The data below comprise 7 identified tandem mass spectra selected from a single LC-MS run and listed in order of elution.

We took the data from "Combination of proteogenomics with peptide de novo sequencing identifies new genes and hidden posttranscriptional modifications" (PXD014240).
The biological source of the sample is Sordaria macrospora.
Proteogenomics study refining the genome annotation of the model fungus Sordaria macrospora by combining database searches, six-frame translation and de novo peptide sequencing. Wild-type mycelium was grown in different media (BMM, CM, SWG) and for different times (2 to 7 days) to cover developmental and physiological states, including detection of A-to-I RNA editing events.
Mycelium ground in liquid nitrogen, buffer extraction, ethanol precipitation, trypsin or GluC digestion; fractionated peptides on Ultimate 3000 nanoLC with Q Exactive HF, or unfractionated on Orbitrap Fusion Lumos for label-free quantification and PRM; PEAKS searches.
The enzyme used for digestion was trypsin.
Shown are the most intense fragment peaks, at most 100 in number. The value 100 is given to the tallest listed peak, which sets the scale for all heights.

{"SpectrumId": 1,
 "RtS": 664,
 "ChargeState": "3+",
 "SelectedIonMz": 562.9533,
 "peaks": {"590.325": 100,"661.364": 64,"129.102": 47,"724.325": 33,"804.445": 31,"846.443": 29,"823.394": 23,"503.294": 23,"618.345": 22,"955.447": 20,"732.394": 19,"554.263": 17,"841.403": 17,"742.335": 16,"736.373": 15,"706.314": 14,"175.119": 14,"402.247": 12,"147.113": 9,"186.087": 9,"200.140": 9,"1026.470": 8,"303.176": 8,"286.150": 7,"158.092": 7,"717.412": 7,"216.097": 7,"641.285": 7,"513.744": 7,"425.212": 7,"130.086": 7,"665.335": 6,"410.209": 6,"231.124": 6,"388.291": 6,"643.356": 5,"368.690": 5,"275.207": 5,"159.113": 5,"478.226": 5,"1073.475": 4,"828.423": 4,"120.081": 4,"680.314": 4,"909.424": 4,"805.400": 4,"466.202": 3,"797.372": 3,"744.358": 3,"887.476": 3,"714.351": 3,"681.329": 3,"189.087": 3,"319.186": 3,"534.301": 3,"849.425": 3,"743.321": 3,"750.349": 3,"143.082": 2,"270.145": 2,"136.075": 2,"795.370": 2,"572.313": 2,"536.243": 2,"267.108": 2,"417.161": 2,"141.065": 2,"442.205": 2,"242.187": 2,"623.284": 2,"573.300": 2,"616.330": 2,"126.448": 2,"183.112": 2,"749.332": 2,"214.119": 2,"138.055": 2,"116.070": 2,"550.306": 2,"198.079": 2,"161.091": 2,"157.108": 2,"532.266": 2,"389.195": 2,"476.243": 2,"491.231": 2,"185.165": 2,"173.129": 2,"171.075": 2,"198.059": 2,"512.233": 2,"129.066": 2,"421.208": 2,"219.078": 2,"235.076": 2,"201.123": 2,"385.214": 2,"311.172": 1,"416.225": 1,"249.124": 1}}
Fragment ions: y1 +K 147.113 | y2 +K 275.207 | y3 +L 388.291 | y5 +DD 618.345 | y6 +V 717.412 | y7 +S 804.445 | y8++ +M(+15.99) 476.243 | y14++ 744.358 | b2 +AK 200.140 | b6 550.306 | b7 +D 665.335 | b8 +A 736.373 | b8++ 368.690 | b9++ +M(+15.99) 442.205 | y1-H2O 129.102 | y1-NH3 130.086 | y8-CH4SO 887.476 | b2-NH3 183.112 | b3-H2O 319.186
Proposed sequence: AKHGGVDAM(+15.99)SVDDLKK
Confidence: 0.99
Other possibilities: -
Mods: oxidation on M9; Backbone bonds with an ion: 10 of 15; Precursor neutral mass: 1685.838 Da

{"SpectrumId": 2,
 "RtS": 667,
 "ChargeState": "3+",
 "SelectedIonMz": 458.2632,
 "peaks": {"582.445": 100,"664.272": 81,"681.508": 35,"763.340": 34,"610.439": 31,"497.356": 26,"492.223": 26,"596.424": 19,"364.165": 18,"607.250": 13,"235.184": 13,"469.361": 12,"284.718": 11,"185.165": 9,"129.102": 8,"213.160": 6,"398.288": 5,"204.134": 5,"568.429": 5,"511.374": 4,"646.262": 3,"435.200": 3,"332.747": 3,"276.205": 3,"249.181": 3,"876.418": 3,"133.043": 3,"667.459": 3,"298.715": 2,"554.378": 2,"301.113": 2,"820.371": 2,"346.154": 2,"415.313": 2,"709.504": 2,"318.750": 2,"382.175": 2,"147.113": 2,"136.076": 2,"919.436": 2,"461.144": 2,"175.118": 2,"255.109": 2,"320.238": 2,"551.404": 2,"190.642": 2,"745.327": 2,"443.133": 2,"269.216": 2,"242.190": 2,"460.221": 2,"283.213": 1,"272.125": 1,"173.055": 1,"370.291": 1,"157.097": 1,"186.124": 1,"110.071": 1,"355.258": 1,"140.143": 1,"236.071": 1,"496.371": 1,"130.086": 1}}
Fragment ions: y1 +K 147.113 | y2 +G 204.134 | y3 +C(+57.02) 364.165 | y4 +A 435.200 | y5 +G 492.223 | y6 +D 607.250 | y7 +G 664.272 | y8 +V 763.340 | y8++ 382.175 | y9 +I 876.418 | b3 +RKL 398.288 | b4 +V 497.356 | b4++ 249.181 | b5 +I 610.439 | b6 +V 709.504 | b6++ 355.258 | y1-H2O 129.102 | y1-NH3 130.086 | y2-H2O 186.124 | y3-H2O 346.154 | y7-H2O 646.262 | y8-H2O 745.327 | b3-H2O++ 190.642 | a3 370.291 | a4 469.361 | a5 582.445 | a6 681.508 | int VG 157.097 | int GD 173.055 | int LV-CO 185.165 | int LV 213.160 | int VGD 272.125 | int GDGA 301.113 | imm C(cam) 133.043
Proposed sequence: RKLVIVGDGAC(+57.02)GK
Confidence: 0.99
Other possibilities: -
Mods: carbamidomethylation on C11; Backbone bonds with an ion: 10 of 12; Precursor neutral mass: 1371.768 Da

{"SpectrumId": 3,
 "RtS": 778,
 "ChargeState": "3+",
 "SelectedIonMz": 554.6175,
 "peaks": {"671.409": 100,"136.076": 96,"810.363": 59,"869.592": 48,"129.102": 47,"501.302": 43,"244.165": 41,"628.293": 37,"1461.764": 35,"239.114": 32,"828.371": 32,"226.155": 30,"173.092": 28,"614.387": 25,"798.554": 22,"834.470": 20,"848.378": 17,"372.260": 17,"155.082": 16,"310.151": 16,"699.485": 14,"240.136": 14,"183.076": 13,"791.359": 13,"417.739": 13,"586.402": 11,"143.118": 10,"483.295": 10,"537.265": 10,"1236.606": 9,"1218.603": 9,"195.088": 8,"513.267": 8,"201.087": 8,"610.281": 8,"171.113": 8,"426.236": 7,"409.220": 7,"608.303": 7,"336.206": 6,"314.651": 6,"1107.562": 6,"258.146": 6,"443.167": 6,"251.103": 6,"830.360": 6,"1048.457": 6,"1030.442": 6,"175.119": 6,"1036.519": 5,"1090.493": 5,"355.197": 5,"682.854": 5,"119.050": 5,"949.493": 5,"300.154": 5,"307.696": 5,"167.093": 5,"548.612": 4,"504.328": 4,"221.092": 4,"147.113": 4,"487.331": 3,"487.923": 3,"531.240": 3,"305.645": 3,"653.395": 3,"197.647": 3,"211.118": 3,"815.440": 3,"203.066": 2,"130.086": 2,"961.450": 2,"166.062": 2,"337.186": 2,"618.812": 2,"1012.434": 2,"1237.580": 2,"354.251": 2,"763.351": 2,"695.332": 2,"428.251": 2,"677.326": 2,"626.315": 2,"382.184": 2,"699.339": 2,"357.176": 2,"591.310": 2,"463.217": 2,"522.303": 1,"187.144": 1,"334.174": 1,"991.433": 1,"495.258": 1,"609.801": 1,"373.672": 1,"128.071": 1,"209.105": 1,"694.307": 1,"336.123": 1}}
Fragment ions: y1 +K 147.113 | y2 +P 244.165 | y3 +K 372.260 | y4 +E 501.302 | y5 +L 614.387 | y5++ 307.696 | y6 +G 671.409 | y6++ 336.206 | y7 +Y 834.470 | y7++ 417.739 | y8 +D 949.493 | y9 +S 1036.519 | y10 +A 1107.562 | y11 +E 1236.606 | y11++ 618.812 | y12++ +K 682.854 | y13 +P 1461.764 | y13+++ 487.923 | b2 +EA 201.087 | b4 +PK 426.236 | b6 +EA 626.315 | b7++ +S 357.176 | b8 +D 828.371 | b9 +Y 991.433 | b10 +G 1048.457 | y1-H2O 129.102 | y1-NH3 130.086 | y2-H2O 226.155 | y3-H2O 354.251 | y4-H2O 483.295 | y6-H2O 653.395 | y7-NH3++ 409.220 | y11-H2O 1218.603 | y11-H2O++ 609.801 | b2-H2O 183.076 | b5-H2O 537.265 | b6-H2O 608.303 | b7-H2O 695.332 | b8-H2O 810.363 | b10-H2O 1030.442 | a2 173.092 | parent-H2O+++ 548.612 | int GL-CO 143.118 | int GL 171.113 | int SD 203.066 | int YG 221.092 | int KE-H2O 240.136 | int KE 258.146 | int GLE 300.154 | int YGL 334.174 | int PKE-H2O 337.186 | int PKE 355.197 | int GLEK 428.251 | int YGLE 463.217 | int PKEAS 513.267 | int PKEASD 628.293 | imm Y 136.076
Proposed sequence: EAPKEASDYGLEKPK
Confidence: 0.99
Other possibilities: -
Mods: none; Backbone bonds with an ion: 13 of 14; Precursor neutral mass: 1660.831 Da
Another precursor seems to contribute: THAVLVAIKR [z=2] - y1 175.119 | b2 239.114 | b3 310.151 | y4 487.331 | b5 522.303 | y5 586.402 | y6 699.485 | y7 798.554 | y8 869.592

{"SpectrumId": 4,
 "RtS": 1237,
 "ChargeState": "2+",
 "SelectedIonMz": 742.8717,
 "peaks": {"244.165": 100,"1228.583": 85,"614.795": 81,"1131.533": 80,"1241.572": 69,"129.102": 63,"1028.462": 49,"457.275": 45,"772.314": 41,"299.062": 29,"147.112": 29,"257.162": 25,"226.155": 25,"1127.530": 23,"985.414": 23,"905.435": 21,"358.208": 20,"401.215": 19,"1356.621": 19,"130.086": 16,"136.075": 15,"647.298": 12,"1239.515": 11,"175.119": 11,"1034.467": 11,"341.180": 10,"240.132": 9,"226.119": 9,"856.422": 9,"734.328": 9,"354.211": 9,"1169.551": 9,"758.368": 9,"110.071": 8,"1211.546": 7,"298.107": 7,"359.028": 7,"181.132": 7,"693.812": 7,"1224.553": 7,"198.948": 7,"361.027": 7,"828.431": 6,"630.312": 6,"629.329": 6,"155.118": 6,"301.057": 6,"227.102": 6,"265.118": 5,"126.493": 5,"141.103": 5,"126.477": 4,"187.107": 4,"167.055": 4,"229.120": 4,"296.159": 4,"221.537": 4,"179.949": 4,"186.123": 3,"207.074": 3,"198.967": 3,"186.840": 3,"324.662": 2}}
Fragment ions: y1 +K 147.112 | y2 +P 244.165 | y3 +N 358.208 | y4 +V 457.275 | y6 +GD 629.329 | y7 +E 758.368 | y8 +F 905.435 | y9 +E 1034.467 | y10 +P 1131.533 | y11 +P 1228.583 | y11++ 614.795 | y13 +GA 1356.621 | b2 +KG 186.123 | b3 +A 257.162 | b4 +P 354.211 | b8 856.422 | b10 +GD 1028.462 | b11 +V 1127.530 | b12 +N 1241.572 | y1-H2O 129.102 | y1-NH3 130.086 | y2-H2O 226.155 | y3-NH3 341.180 | y11-NH3 1211.546 | b3-NH3 240.132 | b12-NH3 1224.553 | int GAP 226.119 | int PE 227.102
Proposed sequence: KGAPPEFEGDVNPK
Confidence: 0.99
Other possibilities: -
Mods: none; Backbone bonds with an ion: 12 of 13; Precursor neutral mass: 1483.729 Da

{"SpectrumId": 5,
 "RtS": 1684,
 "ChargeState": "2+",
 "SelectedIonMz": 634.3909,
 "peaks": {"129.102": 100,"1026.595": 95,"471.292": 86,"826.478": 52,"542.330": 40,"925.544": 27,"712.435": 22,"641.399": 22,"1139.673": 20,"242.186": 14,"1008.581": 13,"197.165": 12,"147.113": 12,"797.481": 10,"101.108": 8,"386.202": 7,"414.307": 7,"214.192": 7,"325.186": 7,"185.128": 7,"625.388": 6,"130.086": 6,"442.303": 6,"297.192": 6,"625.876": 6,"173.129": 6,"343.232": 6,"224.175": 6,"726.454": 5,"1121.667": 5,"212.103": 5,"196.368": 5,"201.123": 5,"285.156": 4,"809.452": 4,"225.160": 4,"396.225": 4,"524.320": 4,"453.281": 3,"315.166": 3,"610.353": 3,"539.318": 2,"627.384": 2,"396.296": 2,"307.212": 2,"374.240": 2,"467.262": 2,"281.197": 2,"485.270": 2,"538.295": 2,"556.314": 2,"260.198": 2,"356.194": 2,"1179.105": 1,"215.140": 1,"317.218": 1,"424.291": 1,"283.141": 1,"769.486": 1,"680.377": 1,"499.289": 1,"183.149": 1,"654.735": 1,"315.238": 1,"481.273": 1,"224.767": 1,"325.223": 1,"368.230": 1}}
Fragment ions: y1 +K 147.113 | y2 +I 260.198 | y3 +G 317.218 | y4 +G 374.240 | y5 +P 471.292 | y6 +A 542.330 | y7 +V 641.399 | y8 +A 712.435 | y9 +N 826.478 | y10 +V 925.544 | y11 +T 1026.595 | y12 +I 1139.673 | b2 +KI 242.186 | b3 +T 343.232 | b4 +V 442.303 | b6 +NA 627.384 | b7 +V 726.454 | b8 +A 797.481 | b11 +PGG 1008.581 | b12 +I 1121.667 | y1-H2O 129.102 | y1-NH3 130.086 | y9-NH3 809.452 | b2-H2O 224.175 | b2-NH3 225.160 | b3-H2O 325.223 | b4-H2O 424.291 | b5-NH3 539.318 | b6-NH3 610.353 | a1 101.108 | a2 214.192 | a3 315.238 | a4 414.307 | parent-H2O++ 625.388 | parent-NH3++ 625.876 | int TV-CO 173.129 | int TV 201.123 | int PGG 212.103 | int IT 215.140 | int APGG 283.141 | int VNA 285.156 | int TVN 315.166 | int VAPG 325.186 | int NAVA 356.194 | int TVNA 386.202
Proposed sequence: KITVNAVAPGGIK
Confidence: 0.99
Other possibilities: -
Mods: none; Backbone bonds with an ion: 12 of 12; Precursor neutral mass: 1266.767 Da

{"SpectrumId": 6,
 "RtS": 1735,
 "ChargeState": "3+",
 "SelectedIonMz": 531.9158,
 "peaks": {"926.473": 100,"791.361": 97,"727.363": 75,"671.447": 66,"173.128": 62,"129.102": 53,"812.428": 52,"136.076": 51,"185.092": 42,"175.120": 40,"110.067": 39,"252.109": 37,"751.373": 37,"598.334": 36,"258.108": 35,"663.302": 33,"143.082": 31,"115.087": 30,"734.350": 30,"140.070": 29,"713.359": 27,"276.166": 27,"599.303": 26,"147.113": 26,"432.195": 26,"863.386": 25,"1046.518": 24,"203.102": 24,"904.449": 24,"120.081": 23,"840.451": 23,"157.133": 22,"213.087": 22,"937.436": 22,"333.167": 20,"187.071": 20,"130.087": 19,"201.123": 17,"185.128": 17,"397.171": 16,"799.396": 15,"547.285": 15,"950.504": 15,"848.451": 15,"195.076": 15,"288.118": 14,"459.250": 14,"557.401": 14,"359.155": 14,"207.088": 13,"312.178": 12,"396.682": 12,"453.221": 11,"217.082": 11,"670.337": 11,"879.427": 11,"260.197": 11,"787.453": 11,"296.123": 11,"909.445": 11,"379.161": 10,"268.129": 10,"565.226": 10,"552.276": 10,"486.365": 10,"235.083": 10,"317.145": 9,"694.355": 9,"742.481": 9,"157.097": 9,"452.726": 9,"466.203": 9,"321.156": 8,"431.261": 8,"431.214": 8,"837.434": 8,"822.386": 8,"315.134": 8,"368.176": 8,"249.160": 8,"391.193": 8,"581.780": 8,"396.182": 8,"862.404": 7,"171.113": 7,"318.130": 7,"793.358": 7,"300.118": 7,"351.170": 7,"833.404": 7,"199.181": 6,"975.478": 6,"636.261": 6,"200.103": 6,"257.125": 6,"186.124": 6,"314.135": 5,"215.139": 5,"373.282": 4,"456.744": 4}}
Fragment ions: y1 +R 175.120 | y2 +H 312.178 | y3 +F 459.250 | y5 +GM(+15.99) 663.302 | y6 +A 734.350 | y7 +G 791.361 | y7++ 396.182 | y8 +L 904.449 | y8++ 452.726 | y9 +A 975.478 | y10 +A 1046.518 | y5-CH4SO 599.303 | y6-CH4SO 670.337 | y6-NH3++ 359.155 | y7-CH4SO 727.363 | y8-CH4SO 840.451 | b2-H2O 213.087 | b3-H2O 314.135 | a2 203.102 | imm F 120.081
Proposed sequence: ETTTDAALGAGM(+15.99)FHR
Confidence: 0.99
Other possibilities: -
Mods: oxidation on M12; Backbone bonds with an ion: 9 of 14; Precursor neutral mass: 1592.726 Da

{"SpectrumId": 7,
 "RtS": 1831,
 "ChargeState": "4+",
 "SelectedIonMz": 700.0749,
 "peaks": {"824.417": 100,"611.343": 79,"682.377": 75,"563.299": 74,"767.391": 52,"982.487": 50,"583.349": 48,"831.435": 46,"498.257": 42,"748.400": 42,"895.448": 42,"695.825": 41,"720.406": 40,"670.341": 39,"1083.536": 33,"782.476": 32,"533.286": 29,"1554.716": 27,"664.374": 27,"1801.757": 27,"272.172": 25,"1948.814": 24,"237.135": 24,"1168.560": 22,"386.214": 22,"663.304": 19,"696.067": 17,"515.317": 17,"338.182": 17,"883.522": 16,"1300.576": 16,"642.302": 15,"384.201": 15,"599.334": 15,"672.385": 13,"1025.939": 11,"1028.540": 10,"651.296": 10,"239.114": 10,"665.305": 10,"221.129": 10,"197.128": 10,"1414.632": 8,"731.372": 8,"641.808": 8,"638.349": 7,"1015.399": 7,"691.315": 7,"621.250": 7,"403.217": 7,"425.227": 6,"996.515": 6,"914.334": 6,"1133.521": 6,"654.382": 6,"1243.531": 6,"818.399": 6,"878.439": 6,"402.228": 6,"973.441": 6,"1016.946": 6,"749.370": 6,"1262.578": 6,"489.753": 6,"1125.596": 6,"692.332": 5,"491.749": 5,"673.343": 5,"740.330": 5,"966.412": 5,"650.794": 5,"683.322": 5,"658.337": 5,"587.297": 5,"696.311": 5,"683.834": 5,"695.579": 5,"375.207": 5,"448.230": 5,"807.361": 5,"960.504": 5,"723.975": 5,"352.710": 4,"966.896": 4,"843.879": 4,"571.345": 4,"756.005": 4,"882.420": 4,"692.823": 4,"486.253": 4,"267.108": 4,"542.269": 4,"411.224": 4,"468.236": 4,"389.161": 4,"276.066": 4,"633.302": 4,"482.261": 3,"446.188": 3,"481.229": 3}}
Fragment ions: y2 +PR 272.172 | y3 +N 386.214 | y4 +F 533.286 | y5 +H 670.341 | y6 +P 767.391 | y6++ 384.201 | y7 +G 824.417 | y8 +A 895.448 | y8++ 448.230 | y9 +S 982.487 | y9++ 491.749 | y10 +T 1083.536 | y10++ 542.269 | y12 +GC(+57.02) 1300.576 | y12++ 650.794 | y13 +N 1414.632 | y17 1801.757 | y18 +F 1948.814 | b4 498.257 | b5 +I 611.343 | b6 +H 748.400 | b7++ +T 425.227 | b8 +F 996.515 | b10 +GD 1168.560 | b11++ +N 641.808 | b12++ +T 692.332 | b14 +NG 1554.716 | y8-NH3 878.439 | y18-NH3++ 966.412 | y19-NH3++ 1016.946 | b4-NH3 481.229 | b6-NH3 731.372 | b7-H2O 831.435 | b8-H2O++ 489.753 | b11-NH3++ 633.302 | b12-H2O++ 683.322 | a5 583.349 | a6 720.406 | parent-H2O++++ 695.579 | parent-NH3++++ 695.825 | int HT 239.114
Proposed sequence: RGFHIHTFGDNTNGC(+57.02)TSAGPHFNPR
Confidence: 0.99
Other possibilities: -
Mods: carbamidomethylation on C15; Backbone bonds with an ion: 19 of 24; Precursor neutral mass: 2796.270 Da